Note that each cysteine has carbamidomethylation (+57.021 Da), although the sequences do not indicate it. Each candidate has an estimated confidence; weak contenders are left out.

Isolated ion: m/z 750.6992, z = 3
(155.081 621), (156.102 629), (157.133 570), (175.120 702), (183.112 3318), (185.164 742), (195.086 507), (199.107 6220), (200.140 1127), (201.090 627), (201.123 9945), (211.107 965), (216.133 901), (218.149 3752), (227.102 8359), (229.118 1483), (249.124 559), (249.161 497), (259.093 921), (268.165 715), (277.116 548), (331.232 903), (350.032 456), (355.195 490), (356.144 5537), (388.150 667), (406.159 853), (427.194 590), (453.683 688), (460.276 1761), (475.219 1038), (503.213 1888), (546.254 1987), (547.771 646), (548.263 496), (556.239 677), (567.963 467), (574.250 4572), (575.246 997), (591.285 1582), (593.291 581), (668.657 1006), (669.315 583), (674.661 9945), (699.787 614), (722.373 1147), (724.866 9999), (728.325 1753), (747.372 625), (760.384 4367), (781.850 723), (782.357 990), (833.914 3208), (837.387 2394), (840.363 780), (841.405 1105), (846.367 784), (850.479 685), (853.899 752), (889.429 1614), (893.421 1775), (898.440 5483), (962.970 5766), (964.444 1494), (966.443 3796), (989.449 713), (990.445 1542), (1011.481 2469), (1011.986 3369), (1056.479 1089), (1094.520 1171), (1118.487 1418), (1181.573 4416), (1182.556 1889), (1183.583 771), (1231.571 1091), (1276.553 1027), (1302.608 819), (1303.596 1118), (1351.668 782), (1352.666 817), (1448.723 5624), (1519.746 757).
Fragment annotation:
| m/z | ion |
|---|---|
| 155.081 | internal PG |
| 199.107 | internal PE-28 |
| 200.140 | y2-18 |
| 201.123 | a2 |
| 211.107 | b2-18 |
| 216.133 | internal SK |
| 218.149 | y2 |
| 227.102 | internal PE |
| 229.118 | b2 |
| 249.124 | internal EF-28 |
| 259.093 | internal EE |
| 268.165 | internal PGI |
| 277.116 | internal EF |
| 331.232 | y3 |
| 355.195 | internal PGIS |
| 356.144 | internal PEE |
| 388.150 | internal EEF-18 |
| 406.159 | internal EEF |
| 460.276 | y4 |
| 475.219 | y8-17^2 |
| 503.213 | internal PEEF |
| 547.771 | y9^2 |
| 574.250 | internal PEEFA |
| 591.285 | y10^2 |
| 674.661 | y18^3 |
| 722.373 | y6 |
| 724.866 | y13^2 |
| 760.384 | y14^2 |
| 833.914 | y15^2 |
| 837.387 | y7 |
| 889.429 | y16-18^2 |
| 898.440 | y16^2 |
| 962.970 | y17^2 |
| 966.443 | y8 |
| 1011.481 | y18^2 |
| 1011.986 | y18^2 iso1 |
| 1094.520 | y9 |
| 1181.573 | y10 |
| 1351.668 | y12 |
| 1352.666 | y12 iso1 |
| 1448.723 | y13 |
| 1519.746 | y14 |
Peptide: EVPEEFAPGISKEDFDEIAK - 0.99
Modified residues: none | Chemical formula: C101H152N22O36 | Precursor error: +0.8 ppm | Matched intensity: 76% | Backbone bonds with an ion: 15 of 19

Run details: The sample was taken from Bacillus atrophaeus ATCC 9372. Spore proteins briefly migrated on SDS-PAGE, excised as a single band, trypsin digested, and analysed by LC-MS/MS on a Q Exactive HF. The sample: strain: ATCC 9372; material: spores; extract: SDS-PAGE single band, trypsin digest. Digestion of the proteins employed trypsin. Instrument of acquisition: Q Exactive HF.